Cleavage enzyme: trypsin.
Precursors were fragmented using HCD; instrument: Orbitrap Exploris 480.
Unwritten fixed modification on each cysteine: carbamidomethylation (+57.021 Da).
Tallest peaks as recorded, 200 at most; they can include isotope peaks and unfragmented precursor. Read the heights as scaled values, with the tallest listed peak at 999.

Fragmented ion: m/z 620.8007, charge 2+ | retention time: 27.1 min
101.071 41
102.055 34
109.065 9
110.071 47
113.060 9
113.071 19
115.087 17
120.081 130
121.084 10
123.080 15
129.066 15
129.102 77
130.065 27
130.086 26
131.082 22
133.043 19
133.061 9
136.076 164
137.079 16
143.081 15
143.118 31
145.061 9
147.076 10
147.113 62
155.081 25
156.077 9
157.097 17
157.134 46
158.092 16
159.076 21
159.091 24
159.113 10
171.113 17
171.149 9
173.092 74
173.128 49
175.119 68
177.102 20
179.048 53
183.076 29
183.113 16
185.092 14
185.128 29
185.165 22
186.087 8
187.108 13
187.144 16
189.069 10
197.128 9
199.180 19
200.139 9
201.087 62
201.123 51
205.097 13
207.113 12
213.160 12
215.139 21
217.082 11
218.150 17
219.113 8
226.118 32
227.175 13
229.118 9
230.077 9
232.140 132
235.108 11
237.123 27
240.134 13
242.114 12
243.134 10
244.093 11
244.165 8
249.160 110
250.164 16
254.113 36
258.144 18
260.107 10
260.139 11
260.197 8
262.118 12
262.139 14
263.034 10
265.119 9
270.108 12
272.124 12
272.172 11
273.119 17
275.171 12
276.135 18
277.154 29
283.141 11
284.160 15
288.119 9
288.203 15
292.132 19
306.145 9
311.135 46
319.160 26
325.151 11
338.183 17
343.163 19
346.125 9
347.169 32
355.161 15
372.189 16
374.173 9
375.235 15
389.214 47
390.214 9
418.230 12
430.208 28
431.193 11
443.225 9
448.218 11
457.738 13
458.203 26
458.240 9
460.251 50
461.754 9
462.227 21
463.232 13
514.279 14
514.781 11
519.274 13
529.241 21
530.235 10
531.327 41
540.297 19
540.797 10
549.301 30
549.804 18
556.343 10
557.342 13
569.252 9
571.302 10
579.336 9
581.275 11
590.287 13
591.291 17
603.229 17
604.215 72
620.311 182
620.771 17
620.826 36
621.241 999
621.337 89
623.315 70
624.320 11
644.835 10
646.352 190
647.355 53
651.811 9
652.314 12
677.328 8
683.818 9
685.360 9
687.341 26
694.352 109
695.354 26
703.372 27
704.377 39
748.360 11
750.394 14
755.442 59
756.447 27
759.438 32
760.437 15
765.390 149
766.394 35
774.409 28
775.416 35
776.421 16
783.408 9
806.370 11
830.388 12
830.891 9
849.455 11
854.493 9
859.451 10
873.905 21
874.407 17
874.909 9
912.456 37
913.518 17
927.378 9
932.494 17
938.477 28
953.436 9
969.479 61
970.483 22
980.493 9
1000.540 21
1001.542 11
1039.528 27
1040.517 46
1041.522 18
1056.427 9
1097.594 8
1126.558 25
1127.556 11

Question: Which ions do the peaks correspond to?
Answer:
101.071	imm. Q
102.055	a1
120.081	imm. F
121.084	imm. F isotope
129.102	y1-H2O
130.086	y1-NH3
136.076	imm. Y
137.079	imm. Y isotope
147.113	y1
173.092	a2
183.076	b2-H2O
201.087	b2
254.113	b3-H2O
258.144	y2-NH3
272.124	b3
275.171	y2
276.135	internal-AGF
306.145	internal-AAY
311.135	b4-H2O
347.169	internal-AAGF
372.189	y3-NH3
389.214	y3
390.214	y3 isotope
443.225	y4-NH3
448.218	y8-NH3++
458.203	b5-H2O
460.251	y4
529.241	b6-H2O
623.315	y5
624.320	y5 isotope
677.328	y6-NH3
694.352	y6
695.354	y6 isotope
748.360	y7-NH3
765.390	y7
766.394	y7 isotope
912.456	y8
969.479	y9
970.483	y9 isotope
1040.517	y10
1041.522	y10 isotope

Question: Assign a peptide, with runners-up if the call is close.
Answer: EAAGFAAYANQK
How sure: 99%

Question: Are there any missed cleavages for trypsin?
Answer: None were missed.

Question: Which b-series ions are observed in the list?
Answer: b2 and b3.